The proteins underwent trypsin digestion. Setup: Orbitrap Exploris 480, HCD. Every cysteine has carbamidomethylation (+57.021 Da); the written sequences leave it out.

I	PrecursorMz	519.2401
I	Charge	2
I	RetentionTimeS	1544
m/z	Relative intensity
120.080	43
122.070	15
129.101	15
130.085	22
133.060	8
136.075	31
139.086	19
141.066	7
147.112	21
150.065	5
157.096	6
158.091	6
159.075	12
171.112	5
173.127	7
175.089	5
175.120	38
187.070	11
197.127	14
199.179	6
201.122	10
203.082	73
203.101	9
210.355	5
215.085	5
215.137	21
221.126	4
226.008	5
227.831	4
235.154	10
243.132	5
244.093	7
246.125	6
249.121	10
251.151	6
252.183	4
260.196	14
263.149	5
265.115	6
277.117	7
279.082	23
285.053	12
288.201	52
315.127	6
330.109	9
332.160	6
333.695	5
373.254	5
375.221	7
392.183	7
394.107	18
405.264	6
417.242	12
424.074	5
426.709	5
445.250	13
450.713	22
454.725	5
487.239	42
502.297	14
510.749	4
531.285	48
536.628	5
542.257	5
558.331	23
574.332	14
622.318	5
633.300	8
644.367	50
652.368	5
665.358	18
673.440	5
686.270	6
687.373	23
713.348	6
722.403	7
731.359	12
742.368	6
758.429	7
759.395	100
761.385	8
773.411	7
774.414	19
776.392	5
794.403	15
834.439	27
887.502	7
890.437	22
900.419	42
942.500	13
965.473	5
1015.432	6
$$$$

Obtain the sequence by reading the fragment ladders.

Precursor record: m/z 519.2401 | charge 2+ | neutral mass 1036.466 Da.

y-ion ladder, read starting at the C-terminus, from H2O plus a proton (19.018):
y1 175.120: +156.102 = R
y2 288.201: +113.081 = L/I
y3 417.242: +129.041 = E
y4 531.285: +114.043 = N
y5 644.367: +113.082 = L/I
y6 759.395: +115.028 = D
y7 890.437: +131.042 = M
The whole peptide (MH+) lies 147.04 above the last y ion, matching M(+15.99)

We read the b series from the N-terminus, starting from a proton (1.007):
b2 279.082: +278.075 = a mass that would fit D + Y, or M + M(+15.99)
b3 394.107: +115.025 = D

So the match is M[+15.9949]MDINEIR, and its mass works out to 1036.468 Da. The ladders do not distinguish L from I.

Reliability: fairly high
Annotated peaks:
158.091 y1-NH3
175.120 y1
215.085 b2-CH4SO
279.082 b2
288.201 y2
330.109 b3-CH4SO
394.107 b3
417.242 y3
487.239 p-CH4SO²⁺
531.285 y4
644.367 y5
742.368 y6-NH3
759.395 y6
890.437 y7